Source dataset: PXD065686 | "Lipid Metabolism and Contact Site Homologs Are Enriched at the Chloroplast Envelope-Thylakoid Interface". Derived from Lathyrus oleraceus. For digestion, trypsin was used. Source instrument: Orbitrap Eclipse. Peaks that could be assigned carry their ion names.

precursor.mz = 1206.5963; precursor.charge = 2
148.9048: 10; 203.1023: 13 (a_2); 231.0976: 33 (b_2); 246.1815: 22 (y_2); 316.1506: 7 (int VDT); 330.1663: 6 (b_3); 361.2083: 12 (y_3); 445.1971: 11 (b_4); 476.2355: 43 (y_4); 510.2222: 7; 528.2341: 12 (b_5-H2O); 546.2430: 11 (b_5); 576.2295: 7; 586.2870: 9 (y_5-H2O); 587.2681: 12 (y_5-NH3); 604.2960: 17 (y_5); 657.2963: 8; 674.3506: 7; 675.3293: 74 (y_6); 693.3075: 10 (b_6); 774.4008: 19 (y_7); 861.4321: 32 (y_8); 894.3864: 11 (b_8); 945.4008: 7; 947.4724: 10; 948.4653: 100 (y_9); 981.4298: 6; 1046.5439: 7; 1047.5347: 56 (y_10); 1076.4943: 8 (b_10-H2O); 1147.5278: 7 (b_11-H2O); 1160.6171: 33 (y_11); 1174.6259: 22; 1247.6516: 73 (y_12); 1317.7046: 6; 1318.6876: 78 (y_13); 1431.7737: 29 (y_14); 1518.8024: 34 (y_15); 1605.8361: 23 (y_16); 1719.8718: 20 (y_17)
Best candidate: TEVDTFNSSLASLVSSVAQN(+0.98)DVK
Conf.: 98%
Molecular formula: C102H166N26O41 | Calculated mass: 2411.1704 Da | Mass error: +3.2 ppm | Cleavages seen: 20 of 22 | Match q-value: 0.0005 | From protein: Maintenance of Photosystem II under High light 2 C-terminal domain-containing protein (KIW84_041312, A0A9D4X9L1) | Taxon: Pisum sativum | Observed mass: 2411.178 Da